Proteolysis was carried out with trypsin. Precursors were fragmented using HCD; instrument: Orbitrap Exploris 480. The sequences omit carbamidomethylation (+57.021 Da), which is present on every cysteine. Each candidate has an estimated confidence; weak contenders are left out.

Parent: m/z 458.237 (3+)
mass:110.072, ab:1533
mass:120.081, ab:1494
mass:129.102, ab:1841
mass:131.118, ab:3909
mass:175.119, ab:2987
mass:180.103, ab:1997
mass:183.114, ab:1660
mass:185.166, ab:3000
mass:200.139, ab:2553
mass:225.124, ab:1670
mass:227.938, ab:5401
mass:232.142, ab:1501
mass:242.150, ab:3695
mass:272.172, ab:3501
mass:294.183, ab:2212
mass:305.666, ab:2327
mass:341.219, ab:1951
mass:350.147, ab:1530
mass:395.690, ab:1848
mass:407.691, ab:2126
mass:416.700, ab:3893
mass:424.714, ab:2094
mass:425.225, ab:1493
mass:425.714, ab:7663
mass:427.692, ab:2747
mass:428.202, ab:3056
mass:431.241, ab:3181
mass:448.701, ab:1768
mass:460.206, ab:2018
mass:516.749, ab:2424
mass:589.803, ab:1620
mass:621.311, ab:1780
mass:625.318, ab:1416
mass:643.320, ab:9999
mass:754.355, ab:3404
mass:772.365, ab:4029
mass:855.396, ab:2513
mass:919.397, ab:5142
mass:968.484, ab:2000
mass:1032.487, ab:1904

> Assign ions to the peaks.
294.183: y2 | 431.241: y3 | 643.320: y5 | 772.365: y6 | 919.397: y7 | 460.206: y7^2 | 1032.487: y8 | 516.749: y8^2 | 242.150: b2 | 341.219: b3 | 129.102: y1-18 | 625.318: y5-18 | 754.355: y6-18 | 428.202: y7-64^2 | 968.484: y8-64 | 621.311: y10-18^2 | 225.124: b2-17 | 350.147: int PDH | 110.072: imm H | 120.081: imm F

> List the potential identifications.
IQVLM(ox)EPDHFK, probability 99%

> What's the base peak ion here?
The peak at m/z 643.320 comes from y5, that is, the last 5 residues (PDHFK), charge 1+.